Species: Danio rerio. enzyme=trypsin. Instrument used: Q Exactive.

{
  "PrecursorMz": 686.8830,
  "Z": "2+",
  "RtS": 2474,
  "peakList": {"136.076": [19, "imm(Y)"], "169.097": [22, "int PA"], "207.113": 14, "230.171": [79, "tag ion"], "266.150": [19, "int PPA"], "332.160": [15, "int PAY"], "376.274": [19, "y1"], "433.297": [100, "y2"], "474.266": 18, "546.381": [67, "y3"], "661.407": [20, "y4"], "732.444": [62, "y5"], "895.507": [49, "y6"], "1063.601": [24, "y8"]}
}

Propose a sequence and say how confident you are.
[Acetyl]-AVPPAYADLGK[TMT6plex]
Assignment confidence: firm

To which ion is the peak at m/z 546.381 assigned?
The ion at m/z 546.381 is y3, corresponding to the last 3 residues (LGK), charge 1+.

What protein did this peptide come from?
Non-selective voltage-gated ion channel VDAC3 (vdac3, B0R197), residues 37 to 47; it is shared, with other genes numbering 1.

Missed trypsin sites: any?
None.